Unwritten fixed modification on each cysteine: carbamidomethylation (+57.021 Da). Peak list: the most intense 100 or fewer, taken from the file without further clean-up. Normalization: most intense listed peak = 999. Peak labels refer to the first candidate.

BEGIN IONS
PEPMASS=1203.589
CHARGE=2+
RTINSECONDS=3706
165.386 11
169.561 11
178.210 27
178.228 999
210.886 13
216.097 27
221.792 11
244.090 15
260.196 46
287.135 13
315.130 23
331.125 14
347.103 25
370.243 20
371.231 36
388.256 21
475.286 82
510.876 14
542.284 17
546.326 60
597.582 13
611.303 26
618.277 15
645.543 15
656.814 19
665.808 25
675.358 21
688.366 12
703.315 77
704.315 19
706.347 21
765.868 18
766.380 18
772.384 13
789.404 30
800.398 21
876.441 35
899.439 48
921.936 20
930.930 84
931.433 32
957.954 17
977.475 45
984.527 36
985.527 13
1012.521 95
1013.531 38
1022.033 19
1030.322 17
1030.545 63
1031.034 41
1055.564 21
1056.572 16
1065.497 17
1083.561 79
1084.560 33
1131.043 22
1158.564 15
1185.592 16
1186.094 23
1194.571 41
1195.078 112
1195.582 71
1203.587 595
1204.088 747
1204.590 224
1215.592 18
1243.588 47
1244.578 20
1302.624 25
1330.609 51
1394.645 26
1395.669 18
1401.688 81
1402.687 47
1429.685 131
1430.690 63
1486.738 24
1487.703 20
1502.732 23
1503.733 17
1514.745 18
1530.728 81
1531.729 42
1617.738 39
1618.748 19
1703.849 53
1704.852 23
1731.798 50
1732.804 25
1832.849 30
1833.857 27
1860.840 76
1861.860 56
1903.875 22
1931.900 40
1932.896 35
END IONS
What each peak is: 260.20 is y2 +LK; 388.26 is y3 +Q; 475.29 is y4 +S; 546.33 is y5 +A; 675.36 is y6 +E; 789.40 is y7 +N; 876.44 is y8 +S; 977.48 is y9 +T; 1394.65 is y13; 1703.85 is y16 +PVI; 1030.55 is y19 2+ +VTR; 347.10 is b3 +ACD; 703.32 is b6 +VTR; 899.44 is b8 +PV; 1012.52 is b9 +I; 1083.56 is b10 +A; 1243.59 is b11 +C; 1330.61 is b12 +S; 665.81 is b12 2+; 1429.69 is b13 +V; 1530.73 is b14 +T; 765.87 is b14 2+; 1617.74 is b15 +S; 1731.80 is b16 +N; 1860.84 is b17 +E; 930.93 is b17 2+; 1931.90 is b18 +A; 370.24 is y3-H2O; 371.23 is y3-NH3; 772.38 is y7-NH3; 1022.03 is y19-NH3 2+; 656.81 is b12-H2O 2+; 706.35 is b13-H2O 2+; 800.40 is b15-H2O 2+; 921.94 is b17-H2O 2+; 957.95 is b18-NH3 2+; 1065.50 is b20-NH3 2+; 984.53 is a9; 1055.56 is a10; 1215.59 is a11; 1302.62 is a12; 1401.69 is a13; 1502.73 is a14; 1832.85 is a17; 1194.57 is precursor-H2O 2+; 1195.08 is precursor-NH3 2+; 1203.59 is precursor 2+; 216.10 is int. SQ; 244.09 is int. NE; 287.14 is int. ASQ; 315.13 is int. NEA; 331.13 is int. SNE; 704.32 is b6 iso1; 931.43 is b17 2+ iso1; 985.53 is a9 iso1; 1013.53 is b9 iso1; 1056.57 is a10 iso1; 1084.56 is b10 iso1; 1195.58 is precursor-NH3 2+ iso1; 1204.09 is precursor 2+ iso1; 1204.59 is precursor 2+ iso2; 1402.69 is a13 iso1; 1430.69 is b13 iso1; 1503.73 is a14 iso1; 1531.73 is b14 iso1; 1618.75 is b15 iso1; 1704.85 is y16 iso1; 1732.80 is b16 iso1; 1833.86 is a17 iso1; 1932.90 is b18 iso1
Top candidate: ACDVTRPVIACSVTSNEASQLK
Conf.: very strong, 99%
Alternative assignments: none in contention
Mods: only the fixed ones | Calculated monoisotopic mass: 2405.1679 Da | Explained intensity: 74% | Cleavages seen: 15 of 21 | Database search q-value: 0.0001 | Protein's organism: Arabidopsis thaliana | Neutral mass: 2405.163 Da

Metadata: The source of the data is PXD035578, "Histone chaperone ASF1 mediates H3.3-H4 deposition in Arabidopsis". The sample derives from Arabidopsis thaliana. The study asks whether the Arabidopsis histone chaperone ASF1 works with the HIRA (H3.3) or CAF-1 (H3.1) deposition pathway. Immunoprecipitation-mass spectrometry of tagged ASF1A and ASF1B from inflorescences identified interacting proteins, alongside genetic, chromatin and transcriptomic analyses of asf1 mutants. Sample conditions: strain: Col-0; method: IP-MS, 140 min gradient, Orbitrap. The sample was digested using trypsin. Method used for fragmentation: HCD.